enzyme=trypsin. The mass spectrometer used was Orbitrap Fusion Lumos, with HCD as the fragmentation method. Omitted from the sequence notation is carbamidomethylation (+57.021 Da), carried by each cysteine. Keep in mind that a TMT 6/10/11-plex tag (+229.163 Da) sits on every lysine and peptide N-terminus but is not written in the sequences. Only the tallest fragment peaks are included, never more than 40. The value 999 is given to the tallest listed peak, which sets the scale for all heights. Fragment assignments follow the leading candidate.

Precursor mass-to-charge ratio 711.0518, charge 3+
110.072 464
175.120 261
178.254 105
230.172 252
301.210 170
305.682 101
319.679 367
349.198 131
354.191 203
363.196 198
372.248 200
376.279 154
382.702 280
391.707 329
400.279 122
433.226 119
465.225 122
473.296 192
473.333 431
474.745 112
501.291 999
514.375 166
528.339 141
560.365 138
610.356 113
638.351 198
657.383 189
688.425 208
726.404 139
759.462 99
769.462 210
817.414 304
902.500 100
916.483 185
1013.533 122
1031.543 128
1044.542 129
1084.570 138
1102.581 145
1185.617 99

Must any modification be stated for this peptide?
No, there is none to report.

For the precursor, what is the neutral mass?
First m/z − 1.00728, then × 3: 2130.134 Da.

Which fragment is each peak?
230.172 -> whole tag, 301.210 -> b1, 376.279 -> y1, 400.279 -> b2, 473.333 -> y2, 528.339 -> b3, 560.365 -> y3, 657.383 -> b4, 688.425 -> y5, 759.462 -> y6, 817.414 -> b5, 916.483 -> b6, 1044.542 -> b7

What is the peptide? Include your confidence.
AVQECVQAGAEAGASPK (99%)